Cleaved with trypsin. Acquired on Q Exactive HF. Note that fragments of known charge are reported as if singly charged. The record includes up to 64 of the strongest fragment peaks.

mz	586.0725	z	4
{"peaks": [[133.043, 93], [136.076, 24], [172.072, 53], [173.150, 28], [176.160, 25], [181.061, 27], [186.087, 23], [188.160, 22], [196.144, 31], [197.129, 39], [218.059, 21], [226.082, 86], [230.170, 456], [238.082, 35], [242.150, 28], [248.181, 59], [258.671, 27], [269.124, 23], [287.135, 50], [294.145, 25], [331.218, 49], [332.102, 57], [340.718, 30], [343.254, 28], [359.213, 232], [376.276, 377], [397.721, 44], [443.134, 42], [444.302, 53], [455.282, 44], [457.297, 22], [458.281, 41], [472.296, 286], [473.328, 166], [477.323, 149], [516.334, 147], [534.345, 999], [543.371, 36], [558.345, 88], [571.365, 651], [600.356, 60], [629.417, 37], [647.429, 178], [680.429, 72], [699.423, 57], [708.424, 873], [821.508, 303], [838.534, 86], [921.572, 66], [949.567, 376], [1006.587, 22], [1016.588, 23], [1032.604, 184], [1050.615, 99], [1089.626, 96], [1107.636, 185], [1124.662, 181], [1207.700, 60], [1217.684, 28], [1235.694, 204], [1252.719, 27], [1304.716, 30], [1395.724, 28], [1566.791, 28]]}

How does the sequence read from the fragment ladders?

The neutral mass is 2340.261 Da for the 4+ precursor at m/z 586.0725.

y series | from C-terminus | start H2O + H+ (19.018):
y1 376.276: +357.258 = K(+229.16)
y2 477.323: +101.047 = T
y3 534.345: +57.022 = G
y4 647.429: +113.084 = L/I
Whole peptide (MH+) minus the last y ion: 1693.84 = residues not identified by this step

From a start of one proton (1.007), the b ions read from the N-terminal end:
b1 359.213: +358.206 = E with the terminal +229.16
b2 472.296: +113.083 = L/I
b3 571.365: +99.069 = V
b4 708.424: +137.059 = H
b5 821.508: +113.084 = L/I
b6 949.567: +128.059 = Q
b7 1050.615: +101.048 = T
b8 1107.636: +57.021 = G
b9 1235.694: +128.058 = Q
b10 1395.724: +160.030 = C(+57.02)
b12 1566.791: +171.067 = a gap that fits G + N (order open)

Given the precursor mass, the b ion at 1566.791 and the y ion at 647.429 break bonds that are 128.06 apart: Q

The steps fix [TMT6plex]-ELVHLQTGQC[Carbamidomethyl](171.067 Da)QLGTK[TMT6plex], where a mass stands for residues that they leave open. Mass does not tell L from I, so L stands for either.

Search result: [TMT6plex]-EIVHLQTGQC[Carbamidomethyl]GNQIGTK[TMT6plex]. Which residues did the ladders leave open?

The gap of 171.067 is GN, calculated 171.064.
Its calculated mass is 2340.263 Da, and the precursor gives 2340.261.

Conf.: near certain
Ions assigned: {"y1": 376.28, "y2": 477.32, "y3": 534.35, "y4": 647.43, "b1": 359.21, "b2": 472.30, "b3": 571.37, "b4": 708.42, "b5": 821.51, "b6": 949.57, "b7": 1050.62, "b8": 1107.64, "b9": 1235.69, "b10": 1395.72, "b12": 1566.79, "y3-18": 516.33, "y3-18^2": 258.67, "y4-18": 629.42, "b7-18": 1032.60, "b8-18": 1089.63, "b9-18": 1217.68, "a1": 331.22, "a2": 444.30, "a3": 543.37, "a4": 680.43, "a6": 921.57, "a9": 1207.70, "internal-GN": 172.07, "internal-GQ": 186.09, "internal-C[Carbamidomethyl]G": 218.06, "internal-LQ": 242.15, "internal-QTG-18": 269.12, "internal-QTG": 287.14, "internal-C[Carbamidomethyl]GN": 332.10, "imm C(cam)": 133.04, "intact tag": 230.17}